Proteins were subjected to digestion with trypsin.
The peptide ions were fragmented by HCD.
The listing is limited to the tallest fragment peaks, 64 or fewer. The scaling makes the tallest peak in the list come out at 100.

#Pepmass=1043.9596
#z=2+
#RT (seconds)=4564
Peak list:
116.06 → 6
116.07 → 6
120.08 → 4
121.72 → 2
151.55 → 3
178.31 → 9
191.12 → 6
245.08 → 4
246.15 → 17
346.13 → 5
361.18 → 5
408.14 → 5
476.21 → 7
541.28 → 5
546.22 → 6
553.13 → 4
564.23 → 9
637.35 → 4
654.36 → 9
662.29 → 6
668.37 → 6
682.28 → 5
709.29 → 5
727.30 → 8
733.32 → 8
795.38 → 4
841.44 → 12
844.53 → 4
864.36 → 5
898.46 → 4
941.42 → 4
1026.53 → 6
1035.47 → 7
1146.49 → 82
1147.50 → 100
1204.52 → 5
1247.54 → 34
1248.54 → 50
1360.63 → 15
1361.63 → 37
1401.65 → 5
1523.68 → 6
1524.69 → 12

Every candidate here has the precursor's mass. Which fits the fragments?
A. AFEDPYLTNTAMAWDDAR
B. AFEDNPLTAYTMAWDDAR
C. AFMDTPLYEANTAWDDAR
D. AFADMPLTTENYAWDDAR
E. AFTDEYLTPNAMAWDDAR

Best fit: E

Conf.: 0.99
Identified fragments: 246.15 y2, 361.18 y3, 476.21 y4, 662.29 y5, 733.32 y6, 864.36 y7, 1146.49 y10, 1247.54 y11, 1360.63 y12, 1523.68 y13, 564.23 b5, 727.30 b6, 941.42 b8, 546.22 b5-H2O, 709.29 b6-H2O, 191.12 a2, 245.08 DE internal, 346.13 TDE internal, 408.14 DEY internal, 120.08 imm F, 1147.50 y10 isotope, 1248.54 y11 isotope, 1524.69 y13 isotope